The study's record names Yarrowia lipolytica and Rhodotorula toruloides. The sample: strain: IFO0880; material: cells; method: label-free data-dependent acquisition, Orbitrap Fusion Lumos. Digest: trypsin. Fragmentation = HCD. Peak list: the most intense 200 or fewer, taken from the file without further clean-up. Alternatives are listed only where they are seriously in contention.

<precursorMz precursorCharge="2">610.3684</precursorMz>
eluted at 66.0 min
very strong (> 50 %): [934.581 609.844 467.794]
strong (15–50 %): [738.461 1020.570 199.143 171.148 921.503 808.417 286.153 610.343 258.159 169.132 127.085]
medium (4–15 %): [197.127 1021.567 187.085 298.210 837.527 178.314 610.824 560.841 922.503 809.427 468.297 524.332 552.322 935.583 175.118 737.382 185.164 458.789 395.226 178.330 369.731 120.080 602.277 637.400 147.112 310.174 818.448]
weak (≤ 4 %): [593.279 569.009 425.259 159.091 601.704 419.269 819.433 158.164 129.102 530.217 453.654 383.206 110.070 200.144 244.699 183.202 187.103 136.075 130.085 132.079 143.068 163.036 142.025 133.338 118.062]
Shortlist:
1. VWPVTIVHIR (very high, 99%)
PTMs: none
Chemical formula: C59H94N16O12
Calculated mass: 1218.7237 Da
Precursor error: -1.2 ppm
Share of listed intensity explained: 45%
Measured neutral mass: 1218.722 Da
Marked peaks:
y8	934.581
y8^2	467.794
y6	738.461
b2	286.153
a2	258.159
PV-CO internal	169.132
PV internal	197.127
y7	837.527
y9^2	560.841
y8^2 M+1	468.297
y4	524.332
y9-NH3^2	552.322
y8 M+1	935.583
y1	175.118
y8-H2O^2	458.789
y6^2	369.731
y3	425.259
Imm-W	159.091
y7^2	419.269
b3	383.206
Imm-H	110.070
Likely also present: VVVIANDITFK, charge 2, m/z 609.86; its peaks: y1 147.112, b2 199.143, b3 298.210, y3 395.226, y6 737.382, y7 808.417, y8 921.503, y9 1020.570